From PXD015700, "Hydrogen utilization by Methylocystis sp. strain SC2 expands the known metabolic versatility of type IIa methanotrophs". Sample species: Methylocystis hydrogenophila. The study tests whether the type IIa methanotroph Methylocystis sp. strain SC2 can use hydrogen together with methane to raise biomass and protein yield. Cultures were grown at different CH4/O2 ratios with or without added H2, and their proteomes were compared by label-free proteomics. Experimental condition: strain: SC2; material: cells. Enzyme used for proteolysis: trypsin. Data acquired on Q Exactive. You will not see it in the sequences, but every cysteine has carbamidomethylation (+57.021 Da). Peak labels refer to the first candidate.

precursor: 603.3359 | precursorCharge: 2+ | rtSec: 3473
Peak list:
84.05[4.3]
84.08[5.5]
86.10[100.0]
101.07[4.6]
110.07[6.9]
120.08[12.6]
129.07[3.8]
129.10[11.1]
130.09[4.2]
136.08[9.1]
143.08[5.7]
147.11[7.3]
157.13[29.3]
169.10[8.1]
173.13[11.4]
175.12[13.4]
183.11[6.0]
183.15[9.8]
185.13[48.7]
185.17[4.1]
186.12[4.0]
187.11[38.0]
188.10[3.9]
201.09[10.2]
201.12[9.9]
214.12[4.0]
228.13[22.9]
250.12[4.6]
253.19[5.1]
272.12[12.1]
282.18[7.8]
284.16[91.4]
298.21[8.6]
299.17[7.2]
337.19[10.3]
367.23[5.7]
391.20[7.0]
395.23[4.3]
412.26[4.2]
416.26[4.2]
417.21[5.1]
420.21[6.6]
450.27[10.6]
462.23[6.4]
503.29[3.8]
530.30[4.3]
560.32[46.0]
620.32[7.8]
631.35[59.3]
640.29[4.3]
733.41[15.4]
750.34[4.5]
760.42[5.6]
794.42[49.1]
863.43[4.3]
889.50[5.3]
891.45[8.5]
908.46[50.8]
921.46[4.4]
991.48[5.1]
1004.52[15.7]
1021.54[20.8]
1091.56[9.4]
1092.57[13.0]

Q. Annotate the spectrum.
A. imm. Q-NH3 at 84.05, imm. L/I at 86.10, imm. Q at 101.07, internal-AG at 129.07, imm. Y at 136.08, a2 at 157.13, internal-SL-CO at 173.13, y1 at 175.12, internal-SL-H2O at 183.11, b2 at 185.13, internal-SL at 201.12, internal-LN at 228.13, b3 at 298.21, internal-ALN at 299.17, internal-LNY at 391.20, b4-NH3 at 395.23, b4 at 412.26, y3 at 416.26, internal-ALNY at 462.23, y4 at 503.29, y5 at 560.32, y6 at 631.35, y7 at 794.42, y8 at 908.46, y9-NH3 at 1004.52, y9 at 1021.54, y10 at 1092.57

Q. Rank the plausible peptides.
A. LALNYAGSLQR (high, 99%)

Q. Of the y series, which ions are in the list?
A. y1, y3, y4, y5, y6, y7, y8, y9 and y10.

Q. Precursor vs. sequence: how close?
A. The error is +0.7 ppm, given a calculated m/z of 603.3355.